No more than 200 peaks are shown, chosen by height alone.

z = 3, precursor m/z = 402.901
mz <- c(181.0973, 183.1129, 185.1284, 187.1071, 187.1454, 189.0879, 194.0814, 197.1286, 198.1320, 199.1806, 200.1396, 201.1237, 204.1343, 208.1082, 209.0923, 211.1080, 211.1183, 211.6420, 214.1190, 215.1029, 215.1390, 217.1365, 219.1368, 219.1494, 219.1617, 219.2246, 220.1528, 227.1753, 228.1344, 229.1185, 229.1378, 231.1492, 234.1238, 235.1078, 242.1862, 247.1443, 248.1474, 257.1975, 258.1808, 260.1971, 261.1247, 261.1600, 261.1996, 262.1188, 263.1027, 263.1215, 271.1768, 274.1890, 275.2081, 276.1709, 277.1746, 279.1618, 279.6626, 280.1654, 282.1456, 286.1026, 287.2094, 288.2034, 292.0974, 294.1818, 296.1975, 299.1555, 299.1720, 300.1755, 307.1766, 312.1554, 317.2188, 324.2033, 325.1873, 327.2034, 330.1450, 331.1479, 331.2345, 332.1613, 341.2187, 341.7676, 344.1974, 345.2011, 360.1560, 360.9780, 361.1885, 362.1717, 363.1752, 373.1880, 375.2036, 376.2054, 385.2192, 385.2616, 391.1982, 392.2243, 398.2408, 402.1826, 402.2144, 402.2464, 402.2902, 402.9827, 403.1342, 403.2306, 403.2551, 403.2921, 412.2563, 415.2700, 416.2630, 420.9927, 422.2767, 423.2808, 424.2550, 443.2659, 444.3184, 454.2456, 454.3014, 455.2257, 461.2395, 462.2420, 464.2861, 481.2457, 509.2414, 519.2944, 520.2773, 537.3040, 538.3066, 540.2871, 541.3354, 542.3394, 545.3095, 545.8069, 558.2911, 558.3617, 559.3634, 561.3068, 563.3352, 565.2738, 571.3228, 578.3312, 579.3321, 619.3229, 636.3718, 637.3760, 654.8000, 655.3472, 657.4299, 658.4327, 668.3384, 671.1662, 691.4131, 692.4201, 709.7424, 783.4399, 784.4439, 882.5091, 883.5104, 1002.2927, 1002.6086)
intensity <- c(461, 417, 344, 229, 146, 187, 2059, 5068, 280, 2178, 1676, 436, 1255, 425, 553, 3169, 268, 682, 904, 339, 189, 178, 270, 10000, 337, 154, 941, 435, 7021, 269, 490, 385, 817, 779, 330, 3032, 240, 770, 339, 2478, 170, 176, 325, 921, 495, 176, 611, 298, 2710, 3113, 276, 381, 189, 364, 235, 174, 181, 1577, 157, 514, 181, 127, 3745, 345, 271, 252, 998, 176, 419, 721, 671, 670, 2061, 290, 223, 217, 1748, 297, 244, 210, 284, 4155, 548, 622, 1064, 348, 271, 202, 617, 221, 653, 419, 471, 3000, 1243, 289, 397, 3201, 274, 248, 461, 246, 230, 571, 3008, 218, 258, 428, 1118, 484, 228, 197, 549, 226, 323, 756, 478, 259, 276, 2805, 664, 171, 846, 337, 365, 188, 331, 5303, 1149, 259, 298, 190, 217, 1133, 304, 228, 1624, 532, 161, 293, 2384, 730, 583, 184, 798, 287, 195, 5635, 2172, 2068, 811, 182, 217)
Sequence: VQPVFVDFKK, probability 99%
Modified residues: none; Formula: C59H91N13O14; Explained intensity: 34%; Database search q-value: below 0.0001; Source protein: Peptidase, M16 family (CT1548, Q8KC77); Position in protein: 516-525
Ions assigned: a2 (200.1396); b2-17 (211.1080); y3^2 (211.6420); b2 (228.1344); b2 isotope (229.1378); y2-18 (257.1975); y2-17 (258.1808); y2 (275.2081); b3-18 (307.1766); b3 (325.1873); internal PVF (344.1974); internal PVF isotope (345.2011); internal FVD (362.1717); internal FVD isotope (363.1752); internal DFK (391.1982); y6^2 (392.2243); y3 (422.2767); y3 isotope (423.2808); b4 (424.2550); internal PVFV (443.2659); internal VFVD (461.2395); internal VFVD isotope (462.2420); internal FVDF (509.2414); y4-18 (519.2944); y4-17 (520.2773); y4 (537.3040); y4 isotope (538.3066); y9-18^2 (545.3095); y9-18^2 isotope (545.8069); internal PVFVD (558.2911); b5 (571.3228); y5 (636.3718); y5 isotope (637.3760); y6 (783.4399); y6 isotope (784.4439); y7 (882.5091); y7 isotope (883.5104)
Likely interfering peptide: FVNLALK (2+, m/z 402.75): b2 (247.1443); y2 (260.1971); y3 (331.2345); b3 (361.1885); y4 (444.3184); y5 (558.3617); y6 (657.4299)

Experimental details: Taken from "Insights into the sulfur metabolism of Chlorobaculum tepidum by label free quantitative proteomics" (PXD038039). The sample material stems from Chlorobaculum tepidum TLS. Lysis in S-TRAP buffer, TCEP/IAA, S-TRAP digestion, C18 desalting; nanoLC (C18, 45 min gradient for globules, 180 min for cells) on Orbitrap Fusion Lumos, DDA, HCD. The sample: material: whole cell lysate; time: 40 hours post incubation. Enzyme: trypsin. Which fragmentation method? HCD.